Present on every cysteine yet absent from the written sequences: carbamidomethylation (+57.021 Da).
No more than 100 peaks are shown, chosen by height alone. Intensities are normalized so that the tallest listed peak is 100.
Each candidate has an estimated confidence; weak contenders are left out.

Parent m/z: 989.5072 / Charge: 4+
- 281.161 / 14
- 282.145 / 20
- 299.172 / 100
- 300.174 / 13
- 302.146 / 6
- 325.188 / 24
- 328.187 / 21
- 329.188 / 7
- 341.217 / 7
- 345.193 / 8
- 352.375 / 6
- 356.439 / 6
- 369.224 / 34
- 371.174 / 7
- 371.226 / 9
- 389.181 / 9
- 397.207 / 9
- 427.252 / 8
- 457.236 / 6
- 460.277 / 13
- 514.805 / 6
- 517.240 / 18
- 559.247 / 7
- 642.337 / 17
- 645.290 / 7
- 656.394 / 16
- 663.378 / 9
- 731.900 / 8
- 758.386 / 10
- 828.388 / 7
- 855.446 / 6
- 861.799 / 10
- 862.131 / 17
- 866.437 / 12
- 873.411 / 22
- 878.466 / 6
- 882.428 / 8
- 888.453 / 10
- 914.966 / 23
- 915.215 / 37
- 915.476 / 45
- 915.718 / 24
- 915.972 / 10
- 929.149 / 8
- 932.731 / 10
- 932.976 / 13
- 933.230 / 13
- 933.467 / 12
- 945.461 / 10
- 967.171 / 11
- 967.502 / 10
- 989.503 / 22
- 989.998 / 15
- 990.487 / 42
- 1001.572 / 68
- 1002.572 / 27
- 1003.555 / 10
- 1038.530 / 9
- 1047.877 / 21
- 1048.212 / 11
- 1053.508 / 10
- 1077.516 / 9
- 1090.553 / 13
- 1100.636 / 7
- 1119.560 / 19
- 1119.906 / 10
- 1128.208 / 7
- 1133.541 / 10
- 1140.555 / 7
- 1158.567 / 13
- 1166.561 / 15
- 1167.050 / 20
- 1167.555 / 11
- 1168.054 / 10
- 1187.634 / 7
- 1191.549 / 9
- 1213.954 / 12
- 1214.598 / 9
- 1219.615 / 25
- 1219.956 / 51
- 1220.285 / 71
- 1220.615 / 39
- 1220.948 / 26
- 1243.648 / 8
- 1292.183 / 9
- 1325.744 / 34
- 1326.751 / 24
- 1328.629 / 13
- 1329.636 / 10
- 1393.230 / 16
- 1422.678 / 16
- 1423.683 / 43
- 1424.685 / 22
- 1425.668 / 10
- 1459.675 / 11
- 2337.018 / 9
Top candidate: NLAPGFSQGALN(deam)SDLRGLGFYTPDHPQVPFTPVAELK
Probability correct: 0.20
Lower-ranked matches: NLAPGFSQ(deam)GALNSDLRGLGFYTPDHPQVPFTPVAELK (confidence 0.15)
The fragments leave the site open.
Ions assigned for the leading candidate: 281.161 [b3-18]; 282.145 [b3-17]; 299.172 [b3]; 300.174 [b3+i]; 325.188 [PQV internal]; 371.226 [y3-18]; 389.181 [PGFS internal]; 397.207 [PVAE internal]; 460.277 [y4]; 517.240 [PGFSQ internal]; 656.394 [y6]; 663.378 [y12^2]; 731.900 [y13^2]; 888.453 [y16^2]; 914.966 [y34^4]; 915.215 [y34^4+i]; 932.731 [y35^4]; 932.976 [y35^4+i]; 933.230 [y35^4+2i]; 967.171 [y26^3]; 967.502 [y26^3+i]; 989.503 [precursor^4]; 1001.572 [y9]; 1002.572 [y9+i]; 1038.530 [b11-18]; 1090.553 [b21^2]; 1100.636 [y10]; 1219.615 [y34^3]; 1219.956 [y34^3+i]; 1220.285 [y34^3+2i]; 1220.615 [y34^3+3i]; 1325.744 [y12]; 1326.751 [y12+i]

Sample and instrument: Species listed for the study: Leishmania tarentolae and Trypanosoma cruzi cruzi. Protease: trypsin. Mass spectrometer Q Exactive, fragmentation HCD.